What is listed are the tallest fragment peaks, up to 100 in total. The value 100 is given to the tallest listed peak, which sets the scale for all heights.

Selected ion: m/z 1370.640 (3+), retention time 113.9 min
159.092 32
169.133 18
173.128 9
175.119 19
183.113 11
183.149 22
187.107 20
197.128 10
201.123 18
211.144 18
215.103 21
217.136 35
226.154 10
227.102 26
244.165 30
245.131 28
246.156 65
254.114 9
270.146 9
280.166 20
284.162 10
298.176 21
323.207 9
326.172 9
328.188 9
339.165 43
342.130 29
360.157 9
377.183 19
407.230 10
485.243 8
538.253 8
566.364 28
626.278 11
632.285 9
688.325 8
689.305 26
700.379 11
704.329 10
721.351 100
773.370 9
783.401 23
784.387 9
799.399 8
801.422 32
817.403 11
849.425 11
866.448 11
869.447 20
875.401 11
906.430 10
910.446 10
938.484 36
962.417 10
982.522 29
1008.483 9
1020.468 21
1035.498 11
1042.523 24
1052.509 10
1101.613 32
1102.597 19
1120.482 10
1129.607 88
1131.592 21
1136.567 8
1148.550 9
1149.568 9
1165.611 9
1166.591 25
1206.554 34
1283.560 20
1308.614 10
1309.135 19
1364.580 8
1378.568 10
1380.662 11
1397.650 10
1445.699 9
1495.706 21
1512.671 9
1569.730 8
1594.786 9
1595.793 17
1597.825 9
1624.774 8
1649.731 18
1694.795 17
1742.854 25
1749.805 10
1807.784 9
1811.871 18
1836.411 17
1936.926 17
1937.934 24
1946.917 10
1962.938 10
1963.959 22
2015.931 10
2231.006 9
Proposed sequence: no reliable match

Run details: Sample: Rattus norvegicus. Sample conditions: material: beta cell line (insulinoma cells); extract: anti-FLAG co-immunoprecipitate, on-bead tryptic digest. Proteolytic enzyme: trypsin. Fragment spectra were generated by HCD and measured on Q Exactive.